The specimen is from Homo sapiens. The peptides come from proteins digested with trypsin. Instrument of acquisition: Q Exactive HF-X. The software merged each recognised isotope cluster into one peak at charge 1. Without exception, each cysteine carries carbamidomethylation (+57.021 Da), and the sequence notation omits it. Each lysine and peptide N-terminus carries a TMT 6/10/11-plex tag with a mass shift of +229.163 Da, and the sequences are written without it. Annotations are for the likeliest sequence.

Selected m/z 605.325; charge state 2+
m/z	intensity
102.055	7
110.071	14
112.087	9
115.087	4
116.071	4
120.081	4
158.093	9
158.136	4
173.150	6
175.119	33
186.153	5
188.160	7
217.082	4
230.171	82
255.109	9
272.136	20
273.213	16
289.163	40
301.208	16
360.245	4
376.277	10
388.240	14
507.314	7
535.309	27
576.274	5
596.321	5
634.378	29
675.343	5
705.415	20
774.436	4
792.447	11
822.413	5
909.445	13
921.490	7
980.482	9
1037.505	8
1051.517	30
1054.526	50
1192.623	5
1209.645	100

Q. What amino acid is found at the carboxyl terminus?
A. Arginine [R].

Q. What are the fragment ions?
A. {"102.06": "E immonium", "112.09": "R-NH3 immonium", "120.08": "F immonium", "158.09": "y1-NH3+", "175.12": "y1+", "217.08": "int SE", "230.17": "tag ion", "272.14": "y2-NH3+", "273.21": "a1+", "289.16": "y2+", "301.21": "b1+", "360.25": "a2+", "388.24": "b2+", "507.31": "a3+", "535.31": "b3+", "576.27": "y5+", "596.32": "precursor-H2O++", "634.38": "b4+", "675.34": "y6+", "705.42": "b5+", "774.44": "b6-H2O+", "792.45": "b6+", "822.41": "y7+", "909.45": "y8+", "921.49": "b7+", "1209.65": "precursor+"}

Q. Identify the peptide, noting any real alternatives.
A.
- ASFVASENR, 99%

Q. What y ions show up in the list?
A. y1, y2, y5, y6, y7 and y8.

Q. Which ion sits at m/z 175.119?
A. Assignment for m/z 175.119: y1+, i.e. the last residue (R), charge 1+.

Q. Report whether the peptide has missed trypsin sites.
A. None.